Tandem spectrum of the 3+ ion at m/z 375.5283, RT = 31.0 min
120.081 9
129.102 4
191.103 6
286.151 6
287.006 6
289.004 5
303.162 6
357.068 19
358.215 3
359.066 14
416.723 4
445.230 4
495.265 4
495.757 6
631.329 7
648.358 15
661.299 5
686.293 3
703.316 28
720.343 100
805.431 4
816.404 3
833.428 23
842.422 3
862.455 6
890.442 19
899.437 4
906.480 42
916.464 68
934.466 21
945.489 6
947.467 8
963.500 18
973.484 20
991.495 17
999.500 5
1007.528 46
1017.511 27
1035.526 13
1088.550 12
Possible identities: {"REYRDLTTA": "99%"}
Theoretical neutral mass: 1123.5622 Da
Precursor mass error: +0.8 ppm
Matched intensity: 53%
Cleavages seen: 6 of 8
Protein match: Large ribosomal subunit protein eL20 (RPL18A, Q02543)
Protein positions: 95-103
Protein's organism: Homo sapiens
Residues the ladder does not order: R1-E2, Y3-R4
Peak identities: y2 at 191.103, b2 at 286.151, b4 2+ at 303.162, b5-NH3 at 703.316, b5 at 720.343, a6 at 805.431, b6-NH3 at 816.404, b6 at 833.428, b7-H2O at 916.464, a8 at 1007.528, b8-H2O at 1017.511, b8 at 1035.526

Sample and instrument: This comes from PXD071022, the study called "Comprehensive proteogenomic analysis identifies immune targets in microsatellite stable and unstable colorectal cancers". Sample species: Homo sapiens. The sample: material: primary tumor tissue (large intestine); clinical group: colorectal adenocarcinoma; extract: HLA class I peptides (W6/32 immunoprecipitation). Protease: none. The mass spectrometer was Orbitrap Ascend.